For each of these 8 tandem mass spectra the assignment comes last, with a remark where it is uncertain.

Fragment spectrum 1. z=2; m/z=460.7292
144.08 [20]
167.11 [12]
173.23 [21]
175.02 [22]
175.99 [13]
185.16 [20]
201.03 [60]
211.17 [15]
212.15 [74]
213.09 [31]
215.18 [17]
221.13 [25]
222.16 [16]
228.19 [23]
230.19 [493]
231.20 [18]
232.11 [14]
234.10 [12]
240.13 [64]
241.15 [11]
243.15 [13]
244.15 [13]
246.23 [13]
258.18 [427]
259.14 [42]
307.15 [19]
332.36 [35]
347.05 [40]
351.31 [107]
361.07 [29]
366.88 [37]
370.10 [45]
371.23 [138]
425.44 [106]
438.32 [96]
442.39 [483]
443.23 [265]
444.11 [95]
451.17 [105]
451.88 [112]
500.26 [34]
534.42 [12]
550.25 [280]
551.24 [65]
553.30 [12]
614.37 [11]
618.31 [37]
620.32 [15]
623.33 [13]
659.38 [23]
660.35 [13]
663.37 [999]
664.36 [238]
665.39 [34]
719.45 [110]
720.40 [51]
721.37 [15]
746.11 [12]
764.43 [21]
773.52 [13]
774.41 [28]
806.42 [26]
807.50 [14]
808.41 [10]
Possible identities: {"(cam)-SLIENC(cam)K": "60%"}
Assignments: 230.19 is a2 | 240.13 is b2-H2O | 258.18 is b2 | 332.36 is y5++ | 371.23 is b3 | 451.88 is precursor-H2O++ | 500.26 is b4 | 550.25 is y4 | 551.24 is y4 isotope | 663.37 is y5 | 664.36 is y5 isotope | 774.41 is b6

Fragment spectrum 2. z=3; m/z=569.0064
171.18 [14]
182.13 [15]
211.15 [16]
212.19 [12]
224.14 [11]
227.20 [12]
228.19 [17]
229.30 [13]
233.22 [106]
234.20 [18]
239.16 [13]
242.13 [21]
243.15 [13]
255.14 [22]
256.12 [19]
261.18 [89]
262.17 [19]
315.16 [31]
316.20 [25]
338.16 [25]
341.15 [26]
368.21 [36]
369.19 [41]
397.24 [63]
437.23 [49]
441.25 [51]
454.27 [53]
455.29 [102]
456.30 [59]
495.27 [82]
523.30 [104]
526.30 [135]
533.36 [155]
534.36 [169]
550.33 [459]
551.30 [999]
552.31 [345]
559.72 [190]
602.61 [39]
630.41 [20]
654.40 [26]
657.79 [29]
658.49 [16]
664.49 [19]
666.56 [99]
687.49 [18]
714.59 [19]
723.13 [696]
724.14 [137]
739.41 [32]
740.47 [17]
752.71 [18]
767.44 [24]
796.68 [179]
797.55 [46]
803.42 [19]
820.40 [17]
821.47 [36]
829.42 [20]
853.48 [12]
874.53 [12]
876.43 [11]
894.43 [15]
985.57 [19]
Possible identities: {"IFLQQFLQE(cam)LLKK": "45%", "IFLQQFLQELLK(cam)K": "25%"}
Positional isomers that this scan does not fully resolve.
Assignments under the best match: 233.22 is a2 | 261.18 is b2 | 666.56 is y10++ | 723.13 is y11++ | 796.68 is y12++

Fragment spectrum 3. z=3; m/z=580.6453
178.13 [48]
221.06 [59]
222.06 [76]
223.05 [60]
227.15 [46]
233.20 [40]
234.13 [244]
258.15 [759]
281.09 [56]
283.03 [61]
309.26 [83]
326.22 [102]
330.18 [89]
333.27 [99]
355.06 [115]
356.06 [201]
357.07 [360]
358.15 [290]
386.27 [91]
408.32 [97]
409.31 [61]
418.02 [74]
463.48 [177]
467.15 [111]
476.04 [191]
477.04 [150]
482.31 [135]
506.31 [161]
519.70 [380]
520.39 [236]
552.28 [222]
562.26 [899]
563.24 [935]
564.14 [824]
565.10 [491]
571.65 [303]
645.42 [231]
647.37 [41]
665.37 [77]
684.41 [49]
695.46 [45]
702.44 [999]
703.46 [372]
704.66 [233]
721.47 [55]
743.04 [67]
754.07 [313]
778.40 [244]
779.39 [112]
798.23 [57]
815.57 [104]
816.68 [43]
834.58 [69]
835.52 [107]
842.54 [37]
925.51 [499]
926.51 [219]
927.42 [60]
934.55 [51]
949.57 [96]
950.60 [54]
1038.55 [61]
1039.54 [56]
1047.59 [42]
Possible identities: {"(fo)-SGYSEIIFLGAQIVSK": "40%", "SGYS(fo)EIIFLGAQIVSK": "25%", "S(fo)GYSEIIFLGAQIVSK": "20%"}
Positional isomers that this scan does not fully resolve.
Assignments under the best match: 234.13 is y2 | 333.27 is y3 | 408.32 is y8++ | 463.48 is b8++ | 519.70 is b9++ | 552.28 is b5 | 645.42 is y6 | 647.37 is b6-H2O | 665.37 is b6 | 684.41 is y7-H2O | 695.46 is b13-H2O++ | 702.44 is y7 | 703.46 is y7 isotope | 754.07 is b14++ | 778.40 is b7 | 779.39 is b7 isotope | 815.57 is y8 | 816.68 is y8 isotope | 925.51 is b8 | 926.51 is b8 isotope | 1038.55 is b9

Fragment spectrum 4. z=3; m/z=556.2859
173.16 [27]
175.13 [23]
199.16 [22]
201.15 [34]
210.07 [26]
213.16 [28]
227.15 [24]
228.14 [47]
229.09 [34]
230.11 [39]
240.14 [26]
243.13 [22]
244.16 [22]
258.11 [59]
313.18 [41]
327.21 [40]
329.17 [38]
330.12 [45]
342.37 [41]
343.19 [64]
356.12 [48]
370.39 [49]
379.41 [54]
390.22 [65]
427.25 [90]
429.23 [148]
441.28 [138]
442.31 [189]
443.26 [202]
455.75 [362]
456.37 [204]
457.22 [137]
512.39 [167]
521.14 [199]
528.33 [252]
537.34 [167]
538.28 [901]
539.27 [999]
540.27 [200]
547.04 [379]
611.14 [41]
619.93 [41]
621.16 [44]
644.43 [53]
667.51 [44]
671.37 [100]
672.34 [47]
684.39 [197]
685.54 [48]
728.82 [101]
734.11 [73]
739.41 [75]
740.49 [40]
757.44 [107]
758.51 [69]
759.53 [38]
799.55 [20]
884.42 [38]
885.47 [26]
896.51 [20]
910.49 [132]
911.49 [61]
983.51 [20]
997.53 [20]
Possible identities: {"SIEVQSLPEFFTNR": "99%"}
Assignments: 173.16 is a2 | 175.13 is y1 | 201.15 is b2 | 330.12 is b3 | 379.41 is b7++ | 390.22 is y3 | 429.23 is b4 | 455.75 is y7++ | 512.39 is y8++ | 537.34 is y4 | 539.27 is b5-H2O | 547.04 is y9-H2O++ | 619.93 is y10++ | 644.43 is b6 | 684.39 is y5 | 685.54 is y5 isotope | 734.11 is y12++ | 739.41 is b7-H2O | 740.49 is b7-H2O isotope | 757.44 is b7 | 758.51 is b7 isotope | 910.49 is y7 | 911.49 is y7 isotope | 983.51 is b9

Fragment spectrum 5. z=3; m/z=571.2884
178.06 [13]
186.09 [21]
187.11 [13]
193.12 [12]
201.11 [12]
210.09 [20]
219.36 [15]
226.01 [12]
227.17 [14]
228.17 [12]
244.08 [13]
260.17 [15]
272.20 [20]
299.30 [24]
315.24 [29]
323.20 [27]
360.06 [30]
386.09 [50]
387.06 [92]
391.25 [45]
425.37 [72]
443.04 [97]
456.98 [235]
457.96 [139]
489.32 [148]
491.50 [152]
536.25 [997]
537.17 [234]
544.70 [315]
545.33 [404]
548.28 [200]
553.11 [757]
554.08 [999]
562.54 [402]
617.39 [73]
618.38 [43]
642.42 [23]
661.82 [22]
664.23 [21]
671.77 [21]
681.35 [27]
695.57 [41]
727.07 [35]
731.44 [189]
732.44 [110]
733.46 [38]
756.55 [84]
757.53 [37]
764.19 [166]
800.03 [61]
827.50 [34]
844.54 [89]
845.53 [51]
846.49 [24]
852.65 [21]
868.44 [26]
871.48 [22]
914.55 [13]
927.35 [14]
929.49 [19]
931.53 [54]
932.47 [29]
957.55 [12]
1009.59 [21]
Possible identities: {"GQHKN(deam)NTSLNINGWK": "55%", "GQHKNN(deam)TSLNINGWK": "35%"}
Positional isomers that this scan does not fully resolve.
Assignments under the best match: 186.09 is b2 | 315.24 is y2-H2O | 323.20 is b3 | 391.25 is b7++ | 491.50 is b9++ | 548.28 is b10++ or b5-H2O | 617.39 is y5 | 661.82 is b12++ | 695.57 is y12++ | 731.44 is y6 | 732.44 is y6 isotope | 764.19 is y13++ | 844.54 is y7 | 845.53 is y7 isotope | 868.44 is b8 | 931.53 is y8 | 932.47 is y8 isotope

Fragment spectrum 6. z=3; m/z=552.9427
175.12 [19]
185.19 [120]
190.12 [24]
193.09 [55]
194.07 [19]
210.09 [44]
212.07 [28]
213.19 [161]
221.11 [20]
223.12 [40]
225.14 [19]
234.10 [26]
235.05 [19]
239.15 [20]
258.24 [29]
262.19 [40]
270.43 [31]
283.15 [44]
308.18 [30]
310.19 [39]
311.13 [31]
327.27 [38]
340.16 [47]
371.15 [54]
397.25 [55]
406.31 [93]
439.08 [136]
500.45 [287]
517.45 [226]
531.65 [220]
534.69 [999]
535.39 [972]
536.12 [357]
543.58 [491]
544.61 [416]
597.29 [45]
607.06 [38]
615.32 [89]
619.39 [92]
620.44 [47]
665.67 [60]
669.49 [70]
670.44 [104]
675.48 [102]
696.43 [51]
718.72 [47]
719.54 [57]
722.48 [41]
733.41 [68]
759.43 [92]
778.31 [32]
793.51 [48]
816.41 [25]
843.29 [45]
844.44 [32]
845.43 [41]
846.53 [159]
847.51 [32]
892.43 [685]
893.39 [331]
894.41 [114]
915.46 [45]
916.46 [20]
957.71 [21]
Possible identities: {"(cam)-YSHTHQLNPDFIK": "30%"}
Assignments: 193.09 is a1 | 221.11 is b1 | 308.18 is b2 | 406.31 is b6++ | 607.06 is y10++ | 619.39 is y5 | 620.44 is y5 isotope | 675.48 is y11++ | 733.41 is y6 | 846.53 is y7 | 847.51 is y7 isotope

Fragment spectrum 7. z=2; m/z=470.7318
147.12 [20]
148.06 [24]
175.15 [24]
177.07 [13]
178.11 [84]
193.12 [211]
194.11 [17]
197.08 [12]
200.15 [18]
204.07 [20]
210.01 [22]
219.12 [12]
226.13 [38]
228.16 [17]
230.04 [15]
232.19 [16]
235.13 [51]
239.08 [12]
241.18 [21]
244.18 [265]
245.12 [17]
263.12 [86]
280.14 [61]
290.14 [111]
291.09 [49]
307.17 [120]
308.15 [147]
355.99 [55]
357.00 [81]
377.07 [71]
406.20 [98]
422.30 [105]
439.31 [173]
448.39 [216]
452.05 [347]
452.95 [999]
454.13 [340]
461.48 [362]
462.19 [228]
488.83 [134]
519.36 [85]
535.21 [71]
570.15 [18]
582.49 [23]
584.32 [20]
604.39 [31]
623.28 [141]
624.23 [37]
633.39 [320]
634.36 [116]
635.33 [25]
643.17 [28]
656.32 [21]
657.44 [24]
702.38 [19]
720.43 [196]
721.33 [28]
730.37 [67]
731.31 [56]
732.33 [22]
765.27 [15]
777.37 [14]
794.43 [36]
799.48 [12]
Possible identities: {"(cam)-YSNLVC(cam)K": "85%"}
Assignments: 147.12 is y1 | 193.12 is a1 | 280.14 is a2 | 290.14 is b2-H2O or y2-NH3 | 307.17 is y2 | 308.15 is b2 | 406.20 is y3 | 422.30 is b3 | 461.48 is precursor-H2O++ | 519.36 is y4 | 535.21 is b4 | 633.39 is y5 | 634.36 is b5 | 635.33 is b5 isotope | 720.43 is y6 | 721.33 is y6 isotope | 794.43 is b6

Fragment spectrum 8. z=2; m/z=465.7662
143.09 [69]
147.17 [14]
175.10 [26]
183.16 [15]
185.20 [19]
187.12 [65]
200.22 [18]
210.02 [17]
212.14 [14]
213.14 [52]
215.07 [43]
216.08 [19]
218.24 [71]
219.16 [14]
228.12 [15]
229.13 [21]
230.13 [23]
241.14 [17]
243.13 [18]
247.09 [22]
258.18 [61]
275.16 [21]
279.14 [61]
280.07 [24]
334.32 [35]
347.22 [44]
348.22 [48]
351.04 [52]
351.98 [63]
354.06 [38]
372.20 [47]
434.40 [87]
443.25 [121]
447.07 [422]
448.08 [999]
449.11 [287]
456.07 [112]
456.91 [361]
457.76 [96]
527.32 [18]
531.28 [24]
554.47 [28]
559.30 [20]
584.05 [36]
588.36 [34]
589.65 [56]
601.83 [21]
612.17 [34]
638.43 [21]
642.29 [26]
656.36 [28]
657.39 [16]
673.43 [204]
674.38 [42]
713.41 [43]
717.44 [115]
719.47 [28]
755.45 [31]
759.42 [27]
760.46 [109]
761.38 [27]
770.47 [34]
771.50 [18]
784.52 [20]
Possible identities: {"(cam)-LSNVLEAK": "90%"}
Assignments: 143.09 is a1 | 147.17 is y1 | 218.24 is y2 | 230.13 is a2 | 258.18 is b2 | 347.22 is y3 | 372.20 is b3 | 443.25 is y4-NH3 or a4 | 456.91 is precursor-H2O++ | 559.30 is y5 | 656.36 is y6-NH3 | 673.43 is y6 | 674.38 is y6 isotope | 713.41 is b6 | 760.46 is y7 | 761.38 is y7 isotope | 784.52 is b7

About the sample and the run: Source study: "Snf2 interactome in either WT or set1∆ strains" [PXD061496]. The specimen is from Saccharomyces cerevisiae. The peptides come from proteins digested with trypsin. For these measurements the instrument was Orbitrap Fusion. Low-resolution MS/MS; allow 0.5 m/z on fragment masses.